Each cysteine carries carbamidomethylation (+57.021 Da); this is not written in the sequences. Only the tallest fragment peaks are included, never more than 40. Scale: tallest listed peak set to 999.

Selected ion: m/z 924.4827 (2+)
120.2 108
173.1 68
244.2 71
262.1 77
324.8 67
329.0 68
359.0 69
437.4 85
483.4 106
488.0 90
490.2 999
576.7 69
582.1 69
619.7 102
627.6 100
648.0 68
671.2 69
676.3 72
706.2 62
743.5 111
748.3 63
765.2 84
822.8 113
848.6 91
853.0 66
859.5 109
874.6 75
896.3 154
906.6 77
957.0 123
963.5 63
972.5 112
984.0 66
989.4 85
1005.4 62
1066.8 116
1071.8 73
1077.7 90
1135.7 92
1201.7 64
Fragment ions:
ion	m/z
y2	262.1
y4	490.2
y8	859.5
y9	972.5
b10	989.4
y6-NH3	671.2
a7	706.2
immonium F	120.2
Putative IDs:
1. VAVETFSAAIGNVVPMDK (confidence 90%)
Modified residues: none | Mass error: +0.5 ppm | Matched intensity: 38% | Cleavages seen: 4 of 17 | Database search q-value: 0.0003 | Source protein: Transcription-repair-coupling factor (mfd, A0AAX3WE50) | Residues: 157-174 | Species: Methylorubrum extorquens

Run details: Sample organism: Methylorubrum extorquens PA1. The sample: strain: PA1; material: bacterial cells. Proteins were proteolysed with trypsin. Recorded with HCD fragmentation (instrument: Orbitrap Fusion). Expect fragment mass errors of up to 0.5 m/z.